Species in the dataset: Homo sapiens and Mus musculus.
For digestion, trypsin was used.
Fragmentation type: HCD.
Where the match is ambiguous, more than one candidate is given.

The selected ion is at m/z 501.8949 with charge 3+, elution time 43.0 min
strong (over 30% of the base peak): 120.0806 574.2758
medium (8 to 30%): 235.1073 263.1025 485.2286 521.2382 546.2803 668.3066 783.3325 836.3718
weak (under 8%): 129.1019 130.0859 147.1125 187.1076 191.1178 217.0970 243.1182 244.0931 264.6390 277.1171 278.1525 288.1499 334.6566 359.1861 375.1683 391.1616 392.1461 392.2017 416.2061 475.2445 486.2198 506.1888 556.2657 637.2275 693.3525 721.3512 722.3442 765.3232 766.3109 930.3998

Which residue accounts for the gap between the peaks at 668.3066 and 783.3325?
Subtraction gives 115.0259, which matches the residue mass of aspartate (D) (115.0269).

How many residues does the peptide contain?
Peptide length = 13 residues.

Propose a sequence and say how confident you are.
RMAGSAFDFENMK, probability 99%

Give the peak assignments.
120.08 immonium F, 574.28 b6, 546.28 a6, 783.33 y6, 668.31 y5, 485.23 b5-H2O, 235.11 internal FD-CO, 521.24 y4, 263.10 internal FD, 836.37 b8, 278.15 y2, 930.40 y7, 147.11 y1, 693.35 a7, 129.10 y1-H2O, 391.16 internal FEN, 721.35 b7, 506.19 internal DFEN, 416.21 b4, 244.09 internal EN, 766.31 y6-NH3, 277.12 internal FE, 243.12 b5-H2O++, 765.32 y6-H2O, 556.27 b6-H2O, 130.09 y1-NH3, 375.17 y3-NH3, 392.15 internal DFE, 288.15 b2, 359.19 b3, 334.66 y5++

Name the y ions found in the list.
y1, y2, y4, y5, y6 and y7.